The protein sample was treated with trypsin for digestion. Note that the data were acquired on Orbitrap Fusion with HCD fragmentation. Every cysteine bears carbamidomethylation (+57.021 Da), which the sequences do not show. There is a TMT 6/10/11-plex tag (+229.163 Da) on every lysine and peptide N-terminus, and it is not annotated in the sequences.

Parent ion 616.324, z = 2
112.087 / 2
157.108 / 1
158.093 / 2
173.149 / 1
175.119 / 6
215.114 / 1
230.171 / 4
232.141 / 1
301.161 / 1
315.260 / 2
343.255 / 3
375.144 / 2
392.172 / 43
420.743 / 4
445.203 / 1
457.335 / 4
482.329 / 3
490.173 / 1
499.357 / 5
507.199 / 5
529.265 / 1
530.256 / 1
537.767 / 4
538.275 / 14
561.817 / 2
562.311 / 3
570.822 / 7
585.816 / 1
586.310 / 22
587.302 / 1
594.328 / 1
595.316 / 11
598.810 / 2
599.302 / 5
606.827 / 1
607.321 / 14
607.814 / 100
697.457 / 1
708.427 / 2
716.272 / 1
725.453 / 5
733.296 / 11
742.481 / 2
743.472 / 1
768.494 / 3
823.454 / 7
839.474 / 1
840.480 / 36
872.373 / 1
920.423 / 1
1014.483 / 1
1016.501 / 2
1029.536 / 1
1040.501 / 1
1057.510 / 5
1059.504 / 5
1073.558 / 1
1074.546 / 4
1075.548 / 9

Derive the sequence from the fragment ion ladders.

The uncharged mass of the precursor at m/z 616.324 (2+) is 1230.633 Da.

Reading from the C-terminal end, the y series starts at water plus a proton (19.018):
y1 175.119: +156.101 = R
y2 232.141: +57.022 = G
y3 392.172: +160.031 = C(+57.02)
y4 507.199: +115.027 = D
y6 733.296: +226.097 = a gap, perhaps E + P
Remaining mass between the last y ion and MH+: 498.34 = a gap, perhaps L/I + R, after taking off the terminal +229.16

The b-ion series, read from the N-terminus, with a start of 1.007 (one proton):
b1 343.255: +342.248 = L/I with the terminal +229.16
b2 499.357: +156.102 = R
b4 725.453: +226.096 = a gap, perhaps E + P
b5 840.480: +115.027 = D
How far from the last b ion to MH+ minus water? 373.15 = an open gap

Together the steps give LR<gap 226.096>DCGR, with each open stretch written as its mass. L stands for leucine or isoleucine, which have the same mass.

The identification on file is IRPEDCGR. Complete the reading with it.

PE accounts for the 226.096 gap (calc. 226.095).
Its calculated mass is 1230.634 Da, and the precursor gives 1230.633.

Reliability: secure, 99%
Assignments: imm R-NH3 at 112.09, y1-H2O at 157.11, y1-NH3 at 158.09, y1 at 175.12, y2-NH3 at 215.11, whole tag at 230.17, y2 at 232.14, a1 at 315.26, b1 at 343.26, y3-NH3 at 375.14, y3 at 392.17, b5++ at 420.74, y7++ at 445.20, b2-NH3 at 482.33, y4-NH3 at 490.17, b2 at 499.36, y4 at 507.20, b7++ at 529.27, precursor-H2O++ at 607.32, precursor-NH3++ at 607.81, a4 at 697.46, b4-NH3 at 708.43, y6-NH3 at 716.27, b4 at 725.45, y6 at 733.30, b5-NH3 at 823.45, b5 at 840.48, y7-NH3 at 872.37, b7-NH3 at 1040.50